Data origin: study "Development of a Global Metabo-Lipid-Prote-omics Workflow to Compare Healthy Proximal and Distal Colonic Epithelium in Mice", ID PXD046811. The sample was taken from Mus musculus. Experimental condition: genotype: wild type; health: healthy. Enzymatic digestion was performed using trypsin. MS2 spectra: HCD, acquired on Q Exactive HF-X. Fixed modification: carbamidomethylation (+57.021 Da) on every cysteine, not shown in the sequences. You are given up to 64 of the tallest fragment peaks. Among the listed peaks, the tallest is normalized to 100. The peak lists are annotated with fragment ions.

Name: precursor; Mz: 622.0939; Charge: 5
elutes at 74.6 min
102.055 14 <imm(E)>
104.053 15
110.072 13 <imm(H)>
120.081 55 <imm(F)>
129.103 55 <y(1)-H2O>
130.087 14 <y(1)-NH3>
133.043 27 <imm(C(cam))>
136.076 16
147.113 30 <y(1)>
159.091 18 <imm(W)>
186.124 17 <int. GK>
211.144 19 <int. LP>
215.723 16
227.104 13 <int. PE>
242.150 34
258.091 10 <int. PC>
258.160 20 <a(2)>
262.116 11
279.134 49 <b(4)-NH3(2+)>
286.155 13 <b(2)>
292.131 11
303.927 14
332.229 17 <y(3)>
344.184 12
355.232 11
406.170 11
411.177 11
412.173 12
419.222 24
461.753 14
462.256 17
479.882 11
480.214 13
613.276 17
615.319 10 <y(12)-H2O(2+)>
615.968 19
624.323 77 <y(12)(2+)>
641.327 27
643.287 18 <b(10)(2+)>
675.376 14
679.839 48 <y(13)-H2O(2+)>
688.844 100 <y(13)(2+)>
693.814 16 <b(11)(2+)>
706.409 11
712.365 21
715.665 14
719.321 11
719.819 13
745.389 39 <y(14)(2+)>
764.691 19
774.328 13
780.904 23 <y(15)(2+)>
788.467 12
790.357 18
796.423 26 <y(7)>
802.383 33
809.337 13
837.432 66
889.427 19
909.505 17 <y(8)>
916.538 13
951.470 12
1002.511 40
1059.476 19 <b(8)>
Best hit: WVCKDLPCPETCALEGGSHITTFDGKK
Assignment confidence: 99%
Modified residues: only the fixed ones
Chemical formula: C134H208N36O43S3
Calculated monoisotopic mass: 3105.4358 Da
Error: -0.9 ppm
Cleavages seen: 12 of 26